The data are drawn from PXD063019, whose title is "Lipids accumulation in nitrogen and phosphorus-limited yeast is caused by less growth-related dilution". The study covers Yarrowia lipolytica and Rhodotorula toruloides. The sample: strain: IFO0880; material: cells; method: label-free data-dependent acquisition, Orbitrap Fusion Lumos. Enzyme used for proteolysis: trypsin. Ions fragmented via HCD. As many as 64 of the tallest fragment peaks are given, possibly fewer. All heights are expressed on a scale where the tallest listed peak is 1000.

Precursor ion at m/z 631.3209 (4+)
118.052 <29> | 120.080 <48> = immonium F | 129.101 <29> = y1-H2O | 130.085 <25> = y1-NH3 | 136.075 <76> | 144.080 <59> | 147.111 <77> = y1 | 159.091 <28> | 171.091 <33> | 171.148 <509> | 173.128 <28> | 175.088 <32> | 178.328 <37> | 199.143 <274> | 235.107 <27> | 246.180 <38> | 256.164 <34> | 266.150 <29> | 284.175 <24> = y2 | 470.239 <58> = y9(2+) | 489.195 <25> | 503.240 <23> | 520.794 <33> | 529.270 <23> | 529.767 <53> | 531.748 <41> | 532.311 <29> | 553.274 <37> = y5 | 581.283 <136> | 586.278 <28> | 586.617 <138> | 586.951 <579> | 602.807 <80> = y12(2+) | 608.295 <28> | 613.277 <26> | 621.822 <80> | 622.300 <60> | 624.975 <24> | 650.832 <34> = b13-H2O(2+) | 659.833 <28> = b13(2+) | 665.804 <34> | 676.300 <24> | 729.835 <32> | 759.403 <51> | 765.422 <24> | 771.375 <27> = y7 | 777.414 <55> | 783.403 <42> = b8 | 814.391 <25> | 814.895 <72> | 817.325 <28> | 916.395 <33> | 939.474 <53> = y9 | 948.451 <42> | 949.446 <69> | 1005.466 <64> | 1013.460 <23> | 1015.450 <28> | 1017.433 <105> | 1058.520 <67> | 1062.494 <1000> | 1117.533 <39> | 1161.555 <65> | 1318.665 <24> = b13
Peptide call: SPSSPVIDHTPSIPPAPAAFPGDHK
Est. probability: 0.90
Modifications: none | Elemental formula: C114H172N30O35 | Precursor mass error: -2.2 ppm | Bond coverage: 7 of 24 | Order taken from the database: S1-D8, H9-I13, P14-A16, P17-A18, A19-F20, P21-D23